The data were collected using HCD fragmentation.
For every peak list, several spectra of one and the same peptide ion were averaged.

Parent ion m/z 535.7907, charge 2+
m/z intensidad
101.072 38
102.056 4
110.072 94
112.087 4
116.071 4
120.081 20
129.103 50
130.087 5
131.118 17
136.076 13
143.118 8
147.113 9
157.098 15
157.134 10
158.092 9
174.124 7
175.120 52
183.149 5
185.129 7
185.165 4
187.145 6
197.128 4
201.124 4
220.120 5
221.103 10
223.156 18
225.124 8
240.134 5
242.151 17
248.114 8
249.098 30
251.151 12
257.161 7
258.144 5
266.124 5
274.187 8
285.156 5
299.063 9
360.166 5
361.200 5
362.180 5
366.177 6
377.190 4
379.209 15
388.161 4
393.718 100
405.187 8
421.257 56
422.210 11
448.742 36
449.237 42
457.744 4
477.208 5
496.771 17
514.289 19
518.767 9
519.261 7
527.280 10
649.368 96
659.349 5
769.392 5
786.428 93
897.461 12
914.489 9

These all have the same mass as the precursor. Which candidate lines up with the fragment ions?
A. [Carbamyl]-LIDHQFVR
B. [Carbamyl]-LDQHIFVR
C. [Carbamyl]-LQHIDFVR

Option C. Series b and y, matched ions: 7 for A, 7 for B and 12 for C.

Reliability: secure, 99%
Labelled peaks: 101.072 is imm Q, 110.072 is imm H, 112.087 is imm R-NH3, 120.081 is imm F, 129.103 is a1, 157.098 is b1, 158.092 is y1-NH3, 175.120 is y1, 223.156 is int(HI-CO), 251.151 is int(HI), 257.161 is a2, 266.124 is int(QH), 274.187 is y2, 285.156 is b2, 366.177 is int(HID), 379.209 is int(QHI), 393.718 is y6²⁺, 405.187 is b3-NH3, 421.257 is y3, 422.210 is b3, 448.742 is b7²⁺, 449.237 is y7-NH3²⁺, 457.744 is y7²⁺, 519.261 is y4-NH3, 527.280 is prec-NH3²⁺, 649.368 is y5, 769.392 is y6-NH3, 786.428 is y6, 897.461 is y7-NH3, 914.489 is y7